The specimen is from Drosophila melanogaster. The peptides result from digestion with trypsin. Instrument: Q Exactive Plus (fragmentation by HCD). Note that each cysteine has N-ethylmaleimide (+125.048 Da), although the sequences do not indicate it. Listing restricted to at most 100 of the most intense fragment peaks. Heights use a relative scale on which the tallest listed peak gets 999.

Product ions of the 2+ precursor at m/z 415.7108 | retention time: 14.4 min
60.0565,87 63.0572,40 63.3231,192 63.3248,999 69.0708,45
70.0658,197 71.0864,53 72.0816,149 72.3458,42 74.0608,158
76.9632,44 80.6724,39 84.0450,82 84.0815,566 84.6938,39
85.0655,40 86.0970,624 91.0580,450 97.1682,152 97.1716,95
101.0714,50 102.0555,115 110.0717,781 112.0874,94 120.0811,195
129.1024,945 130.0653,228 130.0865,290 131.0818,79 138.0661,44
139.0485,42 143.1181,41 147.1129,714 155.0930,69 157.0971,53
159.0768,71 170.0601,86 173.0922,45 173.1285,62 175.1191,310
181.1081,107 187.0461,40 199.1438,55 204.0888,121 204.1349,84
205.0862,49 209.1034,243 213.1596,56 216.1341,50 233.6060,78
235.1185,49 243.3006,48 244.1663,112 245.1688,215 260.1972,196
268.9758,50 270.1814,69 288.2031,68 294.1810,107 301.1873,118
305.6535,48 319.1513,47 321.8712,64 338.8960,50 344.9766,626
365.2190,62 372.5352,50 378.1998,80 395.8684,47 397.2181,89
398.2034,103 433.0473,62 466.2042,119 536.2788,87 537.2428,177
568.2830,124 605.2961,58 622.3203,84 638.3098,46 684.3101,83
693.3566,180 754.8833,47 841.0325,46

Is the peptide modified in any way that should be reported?
None.

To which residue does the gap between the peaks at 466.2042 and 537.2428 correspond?
The gap is 71.0386, which matches alanine (A), residue mass 71.0371.

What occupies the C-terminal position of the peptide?
K (lysine).

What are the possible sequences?
HAQEAFK [99%]

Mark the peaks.
y1 = 147.1129 | y2 = 294.1810 | y3 = 365.2190 | y5 = 622.3203 | y6 = 693.3566 | b2 = 209.1034 | b4 = 466.2042 | b4(2+) = 233.6060 | b5 = 537.2428 | b6 = 684.3101 | y1-18 = 129.1024 | y1-17 = 130.0865 | y5-17 = 605.2961 | b3-18 = 319.1513 | a2 = 181.1081 | imm E-18 = 84.0450 | imm K-17 = 84.0815 | imm Q = 101.0714 | imm E = 102.0555 | imm H = 110.0717 | imm F = 120.0811

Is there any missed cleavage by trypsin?
No site was missed.

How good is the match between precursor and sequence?
With a calculated m/z of 415.7114, the error comes to -1.4 ppm.